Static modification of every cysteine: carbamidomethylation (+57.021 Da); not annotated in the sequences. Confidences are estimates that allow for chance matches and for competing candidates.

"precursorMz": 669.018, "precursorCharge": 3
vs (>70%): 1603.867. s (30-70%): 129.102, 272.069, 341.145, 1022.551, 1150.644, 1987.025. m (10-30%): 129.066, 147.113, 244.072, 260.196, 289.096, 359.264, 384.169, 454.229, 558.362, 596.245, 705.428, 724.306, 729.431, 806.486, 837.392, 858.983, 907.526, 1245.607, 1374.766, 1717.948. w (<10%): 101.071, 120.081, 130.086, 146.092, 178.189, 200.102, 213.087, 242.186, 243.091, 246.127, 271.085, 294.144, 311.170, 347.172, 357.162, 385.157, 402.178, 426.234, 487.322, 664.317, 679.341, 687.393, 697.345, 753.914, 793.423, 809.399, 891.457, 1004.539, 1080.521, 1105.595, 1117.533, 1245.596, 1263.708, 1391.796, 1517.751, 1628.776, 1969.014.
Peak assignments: [(147.11, "y1"), (260.20, "y2"), (359.26, "y3"), (487.32, "y4"), (558.36, "y5"), (705.43, "y6"), (806.49, "y7"), (907.53, "y8"), (1022.55, "y9"), (1150.64, "y10"), (1391.80, "y12"), (753.91, "y13 2+"), (1603.87, "y14"), (858.98, "y15 2+"), (289.10, "b2"), (402.18, "b3"), (129.10, "y1-H2O"), (130.09, "y1-NH3"), (242.19, "y2-H2O"), (1004.54, "y9-H2O"), (1374.77, "y12-NH3"), (687.39, "y12-H2O 2+"), (793.42, "y14-H2O 2+"), (271.09, "b2-H2O"), (272.07, "b2-NH3"), (384.17, "b3-H2O"), (385.16, "b3-NH3"), (596.25, "b5-H2O"), (724.31, "b6-H2O"), (837.39, "b7-H2O"), (1080.52, "b9-H2O"), (1628.78, "b14-H2O"), (101.07, "a1"), (200.10, "int AQ"), (213.09, "int PD"), (341.15, "int PDQ"), (347.17, "int FAQ"), (454.23, "int LPDQ"), (120.08, "imm F")]
Plausible peptides:
1. QCLPDQLKDTTFAQVLK (confidence 99%)
Mods: only the fixed ones; Calculated mass: 2004.0350 Da; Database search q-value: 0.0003; Neutral mass: 2004.032 Da; Order taken from the database: Q1-C2, Q6-L7

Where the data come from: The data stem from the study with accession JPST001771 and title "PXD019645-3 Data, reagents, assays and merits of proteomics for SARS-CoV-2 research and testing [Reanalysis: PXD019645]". Conditions of this sample: material: cells. The protein sample was treated with trypsin for digestion. Spectra were acquired on Orbitrap Fusion Lumos.